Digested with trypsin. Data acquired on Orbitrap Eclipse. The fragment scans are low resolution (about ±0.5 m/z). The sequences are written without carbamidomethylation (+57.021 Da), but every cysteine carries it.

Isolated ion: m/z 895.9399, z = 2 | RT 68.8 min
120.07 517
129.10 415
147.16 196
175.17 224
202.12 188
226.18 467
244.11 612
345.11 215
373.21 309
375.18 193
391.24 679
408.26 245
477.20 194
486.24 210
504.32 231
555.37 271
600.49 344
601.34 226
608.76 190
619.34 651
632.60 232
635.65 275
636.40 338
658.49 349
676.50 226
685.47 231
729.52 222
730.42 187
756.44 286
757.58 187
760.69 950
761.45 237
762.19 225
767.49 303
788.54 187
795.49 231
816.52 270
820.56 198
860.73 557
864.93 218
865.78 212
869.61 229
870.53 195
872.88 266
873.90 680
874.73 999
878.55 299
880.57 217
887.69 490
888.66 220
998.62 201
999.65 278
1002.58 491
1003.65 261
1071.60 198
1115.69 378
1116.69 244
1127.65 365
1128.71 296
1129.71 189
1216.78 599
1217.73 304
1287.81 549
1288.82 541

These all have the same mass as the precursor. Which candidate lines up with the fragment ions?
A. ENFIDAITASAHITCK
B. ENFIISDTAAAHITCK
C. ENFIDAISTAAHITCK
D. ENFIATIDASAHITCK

Option: D; peptide: ENFIATIDASAHITCK.

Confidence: 99%
Marked peaks:
m/z 120.07: F immonium
m/z 147.16: y1
m/z 226.18: b2-H2O
m/z 244.11: b2
m/z 373.21: b3-H2O
m/z 391.24: b3
m/z 408.26: y3
m/z 504.32: b4
m/z 658.49: y5
m/z 676.50: b6
m/z 729.52: y6
m/z 816.52: y7
m/z 1002.58: y9
m/z 1003.65: y9 isotope
m/z 1115.69: y10
m/z 1216.78: y11
m/z 1217.73: y11 isotope
m/z 1287.81: y12
m/z 1288.82: y12 isotope